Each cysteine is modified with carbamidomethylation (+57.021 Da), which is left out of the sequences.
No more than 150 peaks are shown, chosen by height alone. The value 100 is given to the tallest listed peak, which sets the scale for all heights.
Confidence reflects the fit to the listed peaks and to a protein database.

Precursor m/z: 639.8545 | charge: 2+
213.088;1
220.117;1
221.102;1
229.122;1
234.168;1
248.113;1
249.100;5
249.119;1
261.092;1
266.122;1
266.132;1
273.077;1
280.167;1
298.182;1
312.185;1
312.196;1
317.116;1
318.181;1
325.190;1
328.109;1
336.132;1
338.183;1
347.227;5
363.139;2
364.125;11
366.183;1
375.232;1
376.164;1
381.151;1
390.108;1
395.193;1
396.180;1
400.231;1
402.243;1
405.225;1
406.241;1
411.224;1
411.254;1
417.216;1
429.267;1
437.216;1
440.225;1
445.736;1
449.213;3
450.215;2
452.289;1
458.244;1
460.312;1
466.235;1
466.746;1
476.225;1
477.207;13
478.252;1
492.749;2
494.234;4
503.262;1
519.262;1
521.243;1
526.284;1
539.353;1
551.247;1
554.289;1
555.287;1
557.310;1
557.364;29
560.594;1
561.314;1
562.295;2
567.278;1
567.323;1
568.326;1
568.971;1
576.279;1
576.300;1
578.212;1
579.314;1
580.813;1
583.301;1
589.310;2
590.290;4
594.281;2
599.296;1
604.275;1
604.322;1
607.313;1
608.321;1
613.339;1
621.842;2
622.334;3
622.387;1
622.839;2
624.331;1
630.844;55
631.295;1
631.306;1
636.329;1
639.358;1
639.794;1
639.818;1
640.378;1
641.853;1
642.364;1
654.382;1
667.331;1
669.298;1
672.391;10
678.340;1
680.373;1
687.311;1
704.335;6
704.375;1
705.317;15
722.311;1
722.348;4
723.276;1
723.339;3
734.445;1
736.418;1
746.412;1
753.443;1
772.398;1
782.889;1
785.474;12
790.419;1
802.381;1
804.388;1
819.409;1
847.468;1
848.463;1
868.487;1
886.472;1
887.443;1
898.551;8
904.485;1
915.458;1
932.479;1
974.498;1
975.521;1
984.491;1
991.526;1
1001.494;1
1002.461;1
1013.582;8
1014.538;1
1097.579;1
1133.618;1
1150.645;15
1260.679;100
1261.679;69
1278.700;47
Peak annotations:
630.84,prec-H2O^2+
1278.70,prec
557.36,y5
1150.65,y10
705.32,b6-NH3
477.21,b4-NH3
785.47,y7
364.13,b3-NH3
672.39,y6
1013.58,y9
898.55,y8
704.34,b6-H2O
249.10,b2-NH3
347.23,y3
590.29,b5-NH3
494.23,b4
722.35,b6
589.31,b5-H2O
363.14,b3-H2O
607.31,b5
476.23,b4-H2O
802.38,b7-NH3
539.35,y5-H2O
915.46,b8-NH3
932.48,b8
1001.49,b9-H2O
266.12,b2
460.31,y4
466.75,b8^2+
248.11,b2-H2O
213.09,internal DP
654.38,y6-H2O
381.15,b3
904.49,a8
1133.62,y10-NH3
Call: QHDLLDPLSLK [very strong]
Mods: none | Formula: C57H95N15O18 | Calculated mass: 1277.6980 Da | Mass error: -2.7 ppm | Bond coverage: 8 of 10 | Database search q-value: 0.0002 | Neutral mass: 1277.694 Da | Cleavage: one end was not made by the enzyme | Stretches of unproven order: S9-K11

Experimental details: The sample analysed here came from Akkermansia muciniphila ATCC BAA-835. Conditions of this sample: strain: ATCC BAA-835; treatment: monoculture; medium: BHI base medium; material: cell pellet; time: 24 h. Peptides were generated by digestion with trypsin. Mass spectrometer: timsTOF Pro.